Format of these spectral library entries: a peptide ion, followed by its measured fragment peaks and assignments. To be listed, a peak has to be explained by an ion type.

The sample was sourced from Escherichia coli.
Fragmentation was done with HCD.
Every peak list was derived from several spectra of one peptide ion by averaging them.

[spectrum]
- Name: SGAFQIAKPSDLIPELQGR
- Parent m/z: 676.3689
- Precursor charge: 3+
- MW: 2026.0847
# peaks
mz:101.071 int:0.015 = imm(Q)
mz:120.081 int:0.115 = imm(F)
mz:145.061 int:0.043 = b(2)
mz:175.119 int:0.033 = y(1)
mz:185.129 int:0.014 = int IA
mz:199.108 int:0.056 = int PE-CO
mz:200.139 int:0.038 = int AK
mz:216.098 int:0.084 = b(3)
mz:227.102 int:0.077 = int PE
mz:232.140 int:0.021 = y(2)
mz:300.119 int:0.054 = int PSD
mz:335.172 int:0.030 = a(4)
mz:341.187 int:0.018 = y(6)-H2O++
mz:350.193 int:0.372 = y(6)++
mz:360.199 int:0.030 = y(3)
mz:363.166 int:0.041 = b(4)
mz:413.202 int:0.057 = int PSDL
mz:468.246 int:0.017 = int PELQ
mz:473.216 int:0.018 = b(5)-H2O
mz:473.282 int:0.171 = y(4)
mz:474.202 int:0.016 = b(5)-NH3
mz:491.224 int:0.050 = b(5)
mz:551.779 int:0.025 = b(11)++
mz:576.317 int:0.016 = a(6)
mz:586.303 int:0.016 = b(6)-H2O
mz:587.283 int:0.021 = b(6)-NH3
mz:602.325 int:0.103 = y(5)
mz:604.310 int:0.058 = b(6)
mz:657.338 int:0.015 = b(7)-H2O
mz:682.355 int:0.033 = y(6)-NH3
mz:699.378 int:1.000 = y(6)
mz:768.937 int:0.031 = y(14)++
mz:803.440 int:0.027 = b(8)
mz:812.464 int:0.033 = y(7)
mz:824.461 int:0.020 = y(15)-NH3++
mz:1102.553 int:0.076 = b(11)
mz:1215.636 int:0.099 = b(12)
mz:1224.659 int:0.054 = y(11)
mz:1328.720 int:0.015 = b(13)
Est. probability: 99%

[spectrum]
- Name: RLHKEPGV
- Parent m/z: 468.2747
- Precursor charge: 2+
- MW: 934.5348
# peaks
mz:110.072 int:0.131 = imm(H)
mz:112.088 int:0.035 = imm(R-NH3)
mz:127.087 int:0.030 = int PG-CO
mz:155.082 int:0.261 = int PG
mz:175.108 int:0.132 = y(2)
mz:199.108 int:0.027 = int EP-CO
mz:209.093 int:0.056 = int EP-H2O
mz:227.103 int:0.031 = int EP
mz:251.151 int:0.048 = int LH
mz:253.167 int:0.027 = b(2)-NH3
mz:266.162 int:0.045 = int HK
mz:268.178 int:0.095 = b(4)++
mz:270.193 int:0.041 = b(2)
mz:272.161 int:1.000 = y(3)
mz:323.694 int:0.133 = b(5)-H2O++
mz:332.699 int:0.192 = b(5)++
mz:379.257 int:0.034 = a(3)
mz:381.225 int:0.097 = b(6)++
mz:390.226 int:0.030 = y(7)++
mz:407.253 int:0.146 = b(3)
mz:409.736 int:0.123 = b(7)++
mz:412.220 int:0.028 = int KEPG
mz:459.272 int:0.086 = parent-H2O++
mz:459.767 int:0.044 = parent-NH3++
mz:518.321 int:0.057 = b(4)-NH3
mz:535.348 int:0.301 = b(4)
mz:636.396 int:0.276 = a(5)
mz:646.380 int:0.134 = b(5)-H2O
mz:647.370 int:0.061 = b(5)-NH3
mz:664.391 int:0.781 = b(5)
Est. probability: 99%